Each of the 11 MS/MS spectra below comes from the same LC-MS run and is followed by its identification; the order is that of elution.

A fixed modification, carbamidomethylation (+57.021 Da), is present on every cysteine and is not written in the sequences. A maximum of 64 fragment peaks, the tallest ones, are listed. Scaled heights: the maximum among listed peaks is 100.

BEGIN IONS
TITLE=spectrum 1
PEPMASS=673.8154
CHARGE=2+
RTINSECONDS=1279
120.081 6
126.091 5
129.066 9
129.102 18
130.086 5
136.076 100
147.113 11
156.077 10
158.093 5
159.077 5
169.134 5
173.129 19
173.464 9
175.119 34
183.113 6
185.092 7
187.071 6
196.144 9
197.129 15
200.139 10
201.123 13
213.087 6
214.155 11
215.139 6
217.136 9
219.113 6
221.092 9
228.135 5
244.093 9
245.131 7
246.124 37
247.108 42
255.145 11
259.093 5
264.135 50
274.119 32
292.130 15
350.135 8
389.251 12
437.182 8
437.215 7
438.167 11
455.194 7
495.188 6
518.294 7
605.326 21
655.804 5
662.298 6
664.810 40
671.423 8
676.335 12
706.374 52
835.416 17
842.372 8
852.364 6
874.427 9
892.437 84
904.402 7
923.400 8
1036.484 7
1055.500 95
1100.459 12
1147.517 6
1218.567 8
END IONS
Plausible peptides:
- QYYGETSETLR 99%
What each peak is: 136.076 is immonium Y, 158.093 is y1-NH3, 159.077 is internal-GE-CO, 175.119 is y1, 187.071 is internal-GE, 197.129 is internal-TL-H2O, 215.139 is internal-TL, 221.092 is internal-YG, 264.135 is a2, 274.119 is b2-H2O, 292.130 is b2, 350.135 is internal-YGE, 389.251 is y3, 437.182 is b3-H2O, 438.167 is b3-NH3, 455.194 is b3, 495.188 is b4-NH3, 518.294 is y4, 605.326 is y5, 664.810 is prec-H2O++, 706.374 is y6, 835.416 is y7, 874.427 is y8-H2O, 892.437 is y8, 1055.500 is y9, 1218.567 is y10

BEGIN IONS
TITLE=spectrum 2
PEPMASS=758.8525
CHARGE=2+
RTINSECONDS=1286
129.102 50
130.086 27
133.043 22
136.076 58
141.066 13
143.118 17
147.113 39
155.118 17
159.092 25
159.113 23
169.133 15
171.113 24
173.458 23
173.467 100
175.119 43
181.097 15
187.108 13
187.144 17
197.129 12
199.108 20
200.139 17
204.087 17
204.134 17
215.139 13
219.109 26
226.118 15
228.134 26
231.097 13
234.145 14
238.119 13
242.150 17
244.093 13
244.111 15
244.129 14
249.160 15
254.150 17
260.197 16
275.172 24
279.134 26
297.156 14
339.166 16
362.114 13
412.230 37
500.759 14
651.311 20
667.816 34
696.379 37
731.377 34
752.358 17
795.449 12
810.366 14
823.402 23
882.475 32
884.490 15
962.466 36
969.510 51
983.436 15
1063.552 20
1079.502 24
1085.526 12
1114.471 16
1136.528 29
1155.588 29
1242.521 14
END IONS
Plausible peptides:
- GSGCWSSVGNIHAGK 99%
What each peak is: 129.102 is y1-H2O, 130.086 is y1-NH3, 133.043 is immonium C(cam), 147.113 is y1, 159.092 is immonium W, 187.108 is y2-NH3, 204.134 is y2, 226.118 is internal-SVG-H2O, 244.129 is internal-SVG, 275.172 is y3, 362.114 is b4, 412.230 is y4, 696.379 is y7, 795.449 is y8, 882.475 is y9, 969.510 is y10, 1155.588 is y11, 1242.521 is b12

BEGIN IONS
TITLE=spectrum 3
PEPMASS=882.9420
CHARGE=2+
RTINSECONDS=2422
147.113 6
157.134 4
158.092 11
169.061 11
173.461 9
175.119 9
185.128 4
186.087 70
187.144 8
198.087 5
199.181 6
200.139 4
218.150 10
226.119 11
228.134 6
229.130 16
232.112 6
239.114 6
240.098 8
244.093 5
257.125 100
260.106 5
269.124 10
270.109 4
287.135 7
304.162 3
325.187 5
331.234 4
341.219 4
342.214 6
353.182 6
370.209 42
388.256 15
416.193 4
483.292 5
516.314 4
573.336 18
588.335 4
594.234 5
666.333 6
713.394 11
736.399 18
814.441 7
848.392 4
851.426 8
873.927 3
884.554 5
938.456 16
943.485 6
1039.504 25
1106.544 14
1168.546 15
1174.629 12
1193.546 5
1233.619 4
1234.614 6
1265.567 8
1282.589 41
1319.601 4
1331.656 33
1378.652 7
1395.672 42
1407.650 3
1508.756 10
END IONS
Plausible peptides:
- NAAIINETSDYGQGLAK 99%
What each peak is: 147.113 is y1, 157.134 is internal-AI-CO, 158.092 is a2, 169.061 is b2-NH3, 185.128 is internal-AI, 186.087 is b2, 200.139 is y2-H2O, 218.150 is y2, 228.134 is internal-IN, 229.130 is a3, 239.114 is b3-H2O, 240.098 is b3-NH3, 244.093 is internal-NE, 257.125 is b3, 331.234 is y3, 341.219 is internal-IIN, 342.214 is a4, 353.182 is b4-NH3, 370.209 is b4, 388.256 is y4, 483.292 is b5, 516.314 is y5, 573.336 is y6, 736.399 is y7, 851.426 is y8, 938.456 is y9, 1039.504 is y10, 1168.546 is y11, 1265.567 is y12-NH3, 1282.589 is y12, 1378.652 is y13-NH3, 1395.672 is y13, 1508.756 is y14
Another precursor seems to contribute: QGTFPQYETPQAIER (2+, m/z 882.93): 175.119 is y1, 287.135 is b3, 304.162 is y2, 713.394 is y6, 814.441 is y7, 943.485 is y8, 1106.544 is y9, 1331.656 is y11

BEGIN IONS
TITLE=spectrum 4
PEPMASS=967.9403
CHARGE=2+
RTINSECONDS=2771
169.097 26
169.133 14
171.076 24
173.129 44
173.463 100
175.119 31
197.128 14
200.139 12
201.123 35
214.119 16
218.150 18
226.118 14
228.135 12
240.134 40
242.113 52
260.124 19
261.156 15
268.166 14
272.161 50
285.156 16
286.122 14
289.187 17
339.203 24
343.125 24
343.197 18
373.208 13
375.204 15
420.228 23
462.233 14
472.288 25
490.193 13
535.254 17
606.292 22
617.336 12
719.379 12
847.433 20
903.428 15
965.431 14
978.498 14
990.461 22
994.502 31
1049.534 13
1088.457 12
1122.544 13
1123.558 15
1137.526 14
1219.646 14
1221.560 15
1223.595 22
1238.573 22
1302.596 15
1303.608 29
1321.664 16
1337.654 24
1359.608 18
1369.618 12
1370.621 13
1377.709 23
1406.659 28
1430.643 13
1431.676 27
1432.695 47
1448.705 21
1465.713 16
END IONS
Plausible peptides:
- MATVYMTFSGNDAATAQR 90%
What each peak is: 175.119 is y1, 286.122 is b3-H2O, 617.336 is y6, 903.428 is y9, 990.461 is y10, 1137.526 is y11, 1221.560 is y12-NH3, 1238.573 is y12, 1369.618 is y13, 1370.621 is y13 M+1

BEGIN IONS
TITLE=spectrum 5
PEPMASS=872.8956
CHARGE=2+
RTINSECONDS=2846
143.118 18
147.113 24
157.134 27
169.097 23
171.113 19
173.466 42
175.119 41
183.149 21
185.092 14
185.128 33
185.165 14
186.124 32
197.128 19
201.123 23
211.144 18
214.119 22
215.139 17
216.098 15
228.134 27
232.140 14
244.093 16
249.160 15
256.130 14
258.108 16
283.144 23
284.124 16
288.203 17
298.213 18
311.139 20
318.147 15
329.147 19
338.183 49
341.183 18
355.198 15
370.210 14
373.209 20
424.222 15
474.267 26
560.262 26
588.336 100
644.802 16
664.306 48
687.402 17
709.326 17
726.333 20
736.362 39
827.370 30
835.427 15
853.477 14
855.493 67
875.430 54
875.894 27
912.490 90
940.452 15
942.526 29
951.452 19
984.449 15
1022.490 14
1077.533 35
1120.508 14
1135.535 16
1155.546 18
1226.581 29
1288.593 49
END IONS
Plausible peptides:
- FYGPEEAEIAYNEGR 90%
What each peak is: 175.119 is y1, 232.140 is y2, 283.144 is a2, 311.139 is b2, 709.326 is y6, 951.452 is y8, 1022.490 is y9

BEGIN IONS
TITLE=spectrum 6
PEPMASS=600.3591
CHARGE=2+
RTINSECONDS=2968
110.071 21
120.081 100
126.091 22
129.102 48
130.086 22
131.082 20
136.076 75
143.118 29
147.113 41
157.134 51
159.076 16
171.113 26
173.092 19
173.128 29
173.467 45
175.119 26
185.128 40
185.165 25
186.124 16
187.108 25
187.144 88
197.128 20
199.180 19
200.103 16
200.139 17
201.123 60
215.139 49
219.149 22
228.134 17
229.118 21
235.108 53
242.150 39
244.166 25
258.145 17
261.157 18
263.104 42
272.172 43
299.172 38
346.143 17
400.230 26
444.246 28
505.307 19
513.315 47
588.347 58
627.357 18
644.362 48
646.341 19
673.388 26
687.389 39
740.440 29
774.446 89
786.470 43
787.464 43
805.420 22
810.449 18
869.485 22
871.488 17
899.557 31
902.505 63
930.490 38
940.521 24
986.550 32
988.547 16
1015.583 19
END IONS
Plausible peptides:
- ALIQSVGSIVGR 90%
What each peak is: 157.134 is a2, 175.119 is y1, 185.128 is b2, 513.315 is y5-H2O, 588.347 is y6, 774.446 is y8, 902.505 is y9, 1015.583 is y10

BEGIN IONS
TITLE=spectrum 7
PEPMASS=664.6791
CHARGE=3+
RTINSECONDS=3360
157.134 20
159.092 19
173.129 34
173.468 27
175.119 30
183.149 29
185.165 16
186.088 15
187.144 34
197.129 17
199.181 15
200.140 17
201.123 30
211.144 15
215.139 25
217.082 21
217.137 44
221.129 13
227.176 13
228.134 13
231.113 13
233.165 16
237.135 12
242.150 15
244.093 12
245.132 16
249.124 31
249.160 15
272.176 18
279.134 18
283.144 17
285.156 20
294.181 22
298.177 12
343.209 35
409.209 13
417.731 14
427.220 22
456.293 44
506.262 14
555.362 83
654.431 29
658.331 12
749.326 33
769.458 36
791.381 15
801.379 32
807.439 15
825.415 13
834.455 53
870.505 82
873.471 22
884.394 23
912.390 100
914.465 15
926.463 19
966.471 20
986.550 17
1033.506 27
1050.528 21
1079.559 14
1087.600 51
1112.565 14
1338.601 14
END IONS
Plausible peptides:
- VHYYEGYPIADVVLPTR 90%
What each peak is: 175.119 is y1, 237.135 is b2, 749.326 is b6, 870.505 is y8, 884.394 is a7, 912.390 is b7

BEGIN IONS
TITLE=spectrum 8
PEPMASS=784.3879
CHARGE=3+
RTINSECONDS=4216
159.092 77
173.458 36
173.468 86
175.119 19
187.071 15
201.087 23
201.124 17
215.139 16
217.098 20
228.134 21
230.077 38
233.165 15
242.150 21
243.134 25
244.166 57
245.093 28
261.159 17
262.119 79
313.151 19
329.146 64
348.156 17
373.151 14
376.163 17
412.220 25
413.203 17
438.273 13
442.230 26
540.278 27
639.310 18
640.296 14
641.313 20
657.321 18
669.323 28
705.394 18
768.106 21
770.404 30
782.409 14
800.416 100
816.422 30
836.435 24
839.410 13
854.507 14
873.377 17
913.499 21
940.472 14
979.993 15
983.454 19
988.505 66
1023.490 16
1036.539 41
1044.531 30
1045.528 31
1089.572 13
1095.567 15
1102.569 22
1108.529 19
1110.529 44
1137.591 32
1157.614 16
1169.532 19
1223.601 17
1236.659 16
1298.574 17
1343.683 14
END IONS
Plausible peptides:
- FNNPYVDHQVTSIMLNSFPK 90%
What each peak is: 244.166 is y2, 245.093 is b2-NH3, 262.119 is b2, 376.163 is b3, 705.394 is y6, 836.435 is y7, 979.993 is y17-NH3++, 988.505 is y17++, 1036.539 is y9, 1045.528 is y18++, 1137.591 is y10, 1236.659 is y11, 1298.574 is b11-NH3

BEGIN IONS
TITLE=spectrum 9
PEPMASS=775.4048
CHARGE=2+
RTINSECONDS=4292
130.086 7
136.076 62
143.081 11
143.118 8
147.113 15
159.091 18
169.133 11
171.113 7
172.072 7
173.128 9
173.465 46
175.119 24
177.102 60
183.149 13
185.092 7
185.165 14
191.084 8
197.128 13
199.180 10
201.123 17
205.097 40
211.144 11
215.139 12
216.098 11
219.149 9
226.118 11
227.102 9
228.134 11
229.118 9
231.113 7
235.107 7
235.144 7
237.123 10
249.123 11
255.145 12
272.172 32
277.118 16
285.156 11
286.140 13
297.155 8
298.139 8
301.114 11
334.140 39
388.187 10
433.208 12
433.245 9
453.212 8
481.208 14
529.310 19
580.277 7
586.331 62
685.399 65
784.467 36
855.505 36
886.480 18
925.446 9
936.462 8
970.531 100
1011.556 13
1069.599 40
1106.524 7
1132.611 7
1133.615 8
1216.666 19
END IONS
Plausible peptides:
- GFEFVDAVVGGTVPR 99%
What each peak is: 143.118 is internal-AV-CO, 169.133 is internal-VP-CO, 171.113 is internal-AV, 173.128 is internal-TV-CO, 175.119 is y1, 177.102 is a2, 197.128 is internal-VP, 201.123 is internal-TV, 205.097 is b2, 216.098 is internal-GGT, 249.123 is internal-FE-CO, 255.145 is y2-NH3, 272.172 is y2, 277.118 is internal-FE, 286.140 is internal-VDA, 334.140 is b3, 433.208 is internal-FVDA, 453.212 is a4, 481.208 is b4, 529.310 is y5, 580.277 is b5, 586.331 is y6, 685.399 is y7, 784.467 is y8, 855.505 is y9, 970.531 is y10, 1069.599 is y11, 1216.666 is y12

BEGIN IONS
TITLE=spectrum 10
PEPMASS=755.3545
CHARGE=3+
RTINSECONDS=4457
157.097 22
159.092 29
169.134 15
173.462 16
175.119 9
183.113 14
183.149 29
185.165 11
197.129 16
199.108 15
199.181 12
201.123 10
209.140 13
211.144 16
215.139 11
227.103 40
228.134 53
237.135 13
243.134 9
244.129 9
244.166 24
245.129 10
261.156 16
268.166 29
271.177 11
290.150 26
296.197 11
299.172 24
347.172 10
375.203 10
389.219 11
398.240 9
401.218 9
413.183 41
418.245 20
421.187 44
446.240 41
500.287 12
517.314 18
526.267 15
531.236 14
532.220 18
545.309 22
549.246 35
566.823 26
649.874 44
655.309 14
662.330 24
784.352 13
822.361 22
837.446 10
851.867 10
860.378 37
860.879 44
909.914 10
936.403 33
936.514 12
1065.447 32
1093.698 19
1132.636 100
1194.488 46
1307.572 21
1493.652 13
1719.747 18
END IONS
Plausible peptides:
- GVAAFVPEWLEENCIQCNK 99%
What each peak is: 157.097 is b2, 159.092 is immonium W, 169.134 is internal-VP-CO, 197.129 is internal-VP, 199.108 is internal-PE-CO, 215.139 is internal-LE-CO, 227.103 is internal-PE, 228.134 is b3, 243.134 is internal-LE, 244.129 is y2-NH3, 261.156 is y2, 271.177 is a4, 290.150 is internal-AAF, 299.172 is b4, 389.219 is internal-VAAF, 413.183 is internal-PEW, 418.245 is a5, 421.187 is y3, 446.240 is b5, 517.314 is a6, 526.267 is internal-PEWL, 531.236 is y4-H2O, 532.220 is y4-NH3, 545.309 is b6, 549.246 is y4, 655.309 is internal-PEWLE, 662.330 is y5, 784.352 is internal-PEWLEE, 822.361 is y6, 851.867 is y13-NH3++, 860.378 is y13++, 860.879 is y13++ M+1, 909.914 is y14++, 936.403 is y7, 1065.447 is y8, 1194.488 is y9, 1307.572 is y10, 1493.652 is y11, 1719.747 is y13

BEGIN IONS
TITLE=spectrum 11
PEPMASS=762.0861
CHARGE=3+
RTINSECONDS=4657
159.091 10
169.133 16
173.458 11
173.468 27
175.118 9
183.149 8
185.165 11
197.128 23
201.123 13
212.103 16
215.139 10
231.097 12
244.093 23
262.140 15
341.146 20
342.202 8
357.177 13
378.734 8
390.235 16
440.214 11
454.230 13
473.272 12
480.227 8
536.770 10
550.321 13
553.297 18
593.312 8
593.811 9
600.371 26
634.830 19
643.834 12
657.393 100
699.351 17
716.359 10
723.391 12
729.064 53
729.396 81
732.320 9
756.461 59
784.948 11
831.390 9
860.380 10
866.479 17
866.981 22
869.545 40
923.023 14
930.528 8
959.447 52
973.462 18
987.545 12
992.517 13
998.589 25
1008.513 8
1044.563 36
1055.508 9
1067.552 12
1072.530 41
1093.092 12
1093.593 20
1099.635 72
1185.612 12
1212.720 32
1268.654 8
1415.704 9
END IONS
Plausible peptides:
- VPNELYDQILTELVGPIKDK 99%
What each peak is: 169.133 is a2, 197.128 is b2, 212.103 is internal-PN, 215.139 is internal-LT, 231.097 is internal-TE, 244.093 is internal-NE, 262.140 is y2, 341.146 is internal-PNE, 342.202 is internal-ELV, 357.177 is internal-NEL, 378.734 is y7++, 390.235 is y3, 440.214 is b4, 454.230 is internal-PNEL, 550.321 is y10++, 553.297 is b5, 600.371 is y5, 657.393 is y6, 716.359 is b6, 729.064 is y19+++, 729.396 is y19+++ M+1, 732.320 is internal-PNELYD, 756.461 is y7, 784.948 is y14++, 831.390 is b7, 866.479 is y15++, 866.981 is y15++ M+1, 869.545 is y8, 923.023 is y16++, 959.447 is b8, 987.545 is y17++, 998.589 is y9, 1044.563 is y18++, 1055.508 is b9-NH3, 1072.530 is b9, 1093.092 is y19++, 1093.593 is y19++ M+1, 1099.635 is y10, 1185.612 is b10, 1212.720 is y11, 1268.654 is b11-H2O, 1415.704 is b12

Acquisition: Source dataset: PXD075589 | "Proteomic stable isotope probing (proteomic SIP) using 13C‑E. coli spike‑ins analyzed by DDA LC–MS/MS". Sample details: organism: mouse gut microbiome with Escherichia coli spike-in; material: feces peptides spiked with E. coli peptides; treatment: 13C-labeled E. coli peptide spike-in; dose: 2 atom% 13C. Digestion of the proteins employed trypsin. For these measurements the instrument was Orbitrap Fusion and fragmentation was done by HCD.